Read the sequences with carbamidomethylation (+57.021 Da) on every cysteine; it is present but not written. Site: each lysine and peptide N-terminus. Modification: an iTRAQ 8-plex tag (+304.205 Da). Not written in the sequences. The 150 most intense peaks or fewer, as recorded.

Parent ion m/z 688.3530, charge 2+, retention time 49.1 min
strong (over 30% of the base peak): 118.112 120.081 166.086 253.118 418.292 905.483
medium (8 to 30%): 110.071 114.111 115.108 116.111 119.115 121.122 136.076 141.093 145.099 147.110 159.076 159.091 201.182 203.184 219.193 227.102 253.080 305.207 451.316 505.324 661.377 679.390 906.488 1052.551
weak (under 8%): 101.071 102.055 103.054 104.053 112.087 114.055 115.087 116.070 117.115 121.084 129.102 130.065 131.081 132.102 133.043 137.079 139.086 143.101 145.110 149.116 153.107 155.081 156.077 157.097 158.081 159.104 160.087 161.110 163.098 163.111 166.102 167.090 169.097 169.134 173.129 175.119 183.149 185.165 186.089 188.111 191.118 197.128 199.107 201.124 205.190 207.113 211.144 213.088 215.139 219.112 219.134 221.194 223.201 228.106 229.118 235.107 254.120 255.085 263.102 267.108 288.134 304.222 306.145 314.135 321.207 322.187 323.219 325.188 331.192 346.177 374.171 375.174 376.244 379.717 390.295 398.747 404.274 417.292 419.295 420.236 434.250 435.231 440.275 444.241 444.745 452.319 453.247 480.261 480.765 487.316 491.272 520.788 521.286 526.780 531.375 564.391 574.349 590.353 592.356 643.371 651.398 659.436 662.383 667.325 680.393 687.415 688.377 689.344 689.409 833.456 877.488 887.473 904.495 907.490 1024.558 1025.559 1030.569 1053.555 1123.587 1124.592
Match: ISSSPEFASF
Probability: 0.99
PTMs: only the fixed ones | Formula: C56[13C]7H94N13[15N]O20 | Mass error: -4.3 ppm | Intensity explained: 47% | Protein match: DUF885 domain-containing protein (C7M84_004121, A0A3R7MBE1) | Neutral mass: 1374.691 Da
Assignments: y1 at 166.086, y2 at 253.118, b1 at 418.292, b2 at 505.324, b3 at 592.356, b4 at 679.390, b6 at 905.483, b7 at 1052.551, b8 at 1123.587, y2-H2O at 235.107, y3-H2O at 306.145, b2-H2O at 487.316, b3-H2O at 574.349, b4-H2O at 661.377, b6-H2O at 887.473, a1 at 390.295, a4 at 651.398, a6 at 877.488, a7 at 1024.558, int(SPE) at 314.135, int(PEF) at 374.171, imm. E at 102.055, reporter at 114.111, reporter at 115.108, reporter at 116.111, reporter at 117.115, reporter at 118.112, reporter at 119.115, reporter at 121.122, y1 isotope at 167.090, y2 isotope at 254.120, int(PEF) isotope at 375.174, b1 isotope at 419.295, b4-H2O isotope at 662.383, b4 isotope at 680.393, b6 isotope at 906.488, b6 2nd isotope at 907.490, a7 isotope at 1025.559, b7 isotope at 1053.555, b8 isotope at 1124.592

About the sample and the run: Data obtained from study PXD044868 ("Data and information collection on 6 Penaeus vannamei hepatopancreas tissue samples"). Source species: Penaeus vannamei. The peptides come from proteins digested with trypsin. MS instrument: Q Exactive HF.